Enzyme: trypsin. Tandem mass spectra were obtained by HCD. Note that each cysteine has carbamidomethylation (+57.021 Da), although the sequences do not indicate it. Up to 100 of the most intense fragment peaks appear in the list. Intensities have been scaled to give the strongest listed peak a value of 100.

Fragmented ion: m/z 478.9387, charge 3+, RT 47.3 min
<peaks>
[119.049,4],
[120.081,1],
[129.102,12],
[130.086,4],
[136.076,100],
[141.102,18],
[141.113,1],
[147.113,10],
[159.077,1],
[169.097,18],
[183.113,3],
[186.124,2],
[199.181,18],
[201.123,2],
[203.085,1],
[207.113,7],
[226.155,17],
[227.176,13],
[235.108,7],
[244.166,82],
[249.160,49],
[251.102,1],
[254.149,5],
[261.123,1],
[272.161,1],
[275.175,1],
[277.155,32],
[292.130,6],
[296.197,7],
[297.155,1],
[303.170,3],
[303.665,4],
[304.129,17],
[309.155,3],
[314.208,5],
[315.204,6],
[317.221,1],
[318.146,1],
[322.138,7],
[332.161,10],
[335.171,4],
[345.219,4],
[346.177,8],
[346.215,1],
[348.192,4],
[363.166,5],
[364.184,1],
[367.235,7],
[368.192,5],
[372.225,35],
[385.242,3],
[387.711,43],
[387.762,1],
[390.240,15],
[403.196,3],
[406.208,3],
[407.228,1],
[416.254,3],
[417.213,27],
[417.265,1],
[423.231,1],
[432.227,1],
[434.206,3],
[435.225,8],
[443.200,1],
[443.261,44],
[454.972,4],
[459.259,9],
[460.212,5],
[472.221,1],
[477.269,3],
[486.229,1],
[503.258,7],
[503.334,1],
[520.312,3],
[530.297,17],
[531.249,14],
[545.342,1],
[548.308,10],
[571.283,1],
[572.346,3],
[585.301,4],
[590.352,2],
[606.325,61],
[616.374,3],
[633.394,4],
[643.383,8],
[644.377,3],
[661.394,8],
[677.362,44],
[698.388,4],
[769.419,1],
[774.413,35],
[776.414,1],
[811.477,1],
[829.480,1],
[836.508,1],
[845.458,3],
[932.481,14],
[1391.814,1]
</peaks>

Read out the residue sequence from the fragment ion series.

The neutral mass is 1433.794 Da for the 3+ precursor at m/z 478.9387.

For the y series, read from the C-terminus and start from water plus a proton (19.018):
y1 147.113: +128.095 = K
y2 244.166: +97.053 = P
y3 315.204: +71.038 = A
y4 372.225: +57.021 = G
y5 443.261: +71.036 = A
y6 606.325: +163.064 = Y
y7 677.362: +71.037 = A
y8 774.413: +97.051 = P
y9 845.458: +71.045 = A
y10 932.481: +87.023 = S
From: last y ion; to: whole peptide (MH+); difference: 502.32 = a gap that this step does not resolve

In the b series, reading runs from the N-terminus and begins at a proton (1.007):
b2 277.155: +276.148 = a gap (could be L/I + Y, in either order)
b3 390.240: +113.085 = L/I
b5 590.352: +200.112 = a gap (could be L/I + S, or T + V, in either order)
b6 661.394: +71.042 = A
b8 829.480: +168.086 = a gap (could be A + P, in either order)

Between the cleavages of b 390.240 and y 932.481, by the precursor mass: 113.09 = L/I

The steps fix {276.148}LLSAPAYAGAPK, where a mass stands for residues that they leave open. Each L may be isoleucine.

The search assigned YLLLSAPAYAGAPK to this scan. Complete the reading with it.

276.148 Da is YL, whose residues add up to 276.147.
Whole peptide: calculated 1433.792 Da, measured 1433.794.

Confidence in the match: very strong, 99%
Peak assignments: 129.102: y1-H2O, 130.086: y1-NH3, 136.076: imm(Y), 141.102: int(AP-CO), 147.113: y1, 159.077: int(SA), 169.097: int(AP), 183.113: int(LS-H2O), 199.181: int(LL-CO), 201.123: int(LS), 207.113: int(AY-CO), 226.155: y2-H2O, 227.176: int(LL), 235.108: int(AY), 244.166: y2, 249.160: a2, 254.149: int(LSA-H2O), 272.161: int(LSA), 277.155: b2, 292.130: int(YAG), 296.197: int(LLS-H2O), 297.155: int(AGAP), 303.665: y6++, 314.208: int(LLS), 315.204: y3, 332.161: int(PAY), 363.166: int(AYAG), 372.225: y4, 385.242: int(LLSA), 387.711: y8++, 390.240: b3, 403.196: int(APAY), 423.231: y9++, 443.261: y5, 572.346: b5-H2O, 590.352: b5, 606.325: y6, 633.394: a6, 643.383: b6-H2O, 661.394: b6, 677.362: y7, 774.413: y8, 811.477: b8-H2O, 829.480: b8, 845.458: y9, 932.481: y10